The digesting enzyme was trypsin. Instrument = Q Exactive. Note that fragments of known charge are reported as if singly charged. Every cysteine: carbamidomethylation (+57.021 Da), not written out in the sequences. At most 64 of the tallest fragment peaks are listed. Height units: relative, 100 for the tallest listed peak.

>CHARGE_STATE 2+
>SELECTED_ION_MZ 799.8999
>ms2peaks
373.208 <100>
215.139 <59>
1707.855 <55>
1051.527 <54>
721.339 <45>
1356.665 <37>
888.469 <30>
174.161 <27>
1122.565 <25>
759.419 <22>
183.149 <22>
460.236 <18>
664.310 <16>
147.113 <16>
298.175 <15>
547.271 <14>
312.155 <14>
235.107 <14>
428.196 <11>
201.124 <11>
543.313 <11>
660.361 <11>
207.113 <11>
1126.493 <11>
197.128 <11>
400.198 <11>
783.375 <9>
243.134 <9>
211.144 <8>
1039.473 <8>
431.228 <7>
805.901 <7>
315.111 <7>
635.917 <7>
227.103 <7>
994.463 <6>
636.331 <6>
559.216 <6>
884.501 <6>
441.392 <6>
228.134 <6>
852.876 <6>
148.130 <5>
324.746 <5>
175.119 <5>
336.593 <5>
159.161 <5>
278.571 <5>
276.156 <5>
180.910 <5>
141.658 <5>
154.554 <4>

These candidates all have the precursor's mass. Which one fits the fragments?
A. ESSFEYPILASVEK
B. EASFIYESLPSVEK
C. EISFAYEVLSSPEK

EISFAYEVLSSPEK (C). Per candidate, the matched b and y ions number 2 for A, 5 for B and 12 for C.

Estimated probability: 99%
Peak annotations: 147.113 = y1+ +K; 276.156 = y2+ +E; 373.208 = y3+ +P; 460.236 = y4+ +S; 547.271 = y5+ +S; 660.361 = y6+ +L; 759.419 = y7+ +V; 888.469 = y8+ +E; 1051.527 = y9+ +Y; 1122.565 = y10+ +A; 1356.665 = y12+ +SF; 243.134 = b2+ +EI; 312.155 = b3-H2O+; 215.139 = a2+; 201.124 = IS internal; 207.113 = SF-CO internal; 227.103 = PE internal; 235.107 = SF internal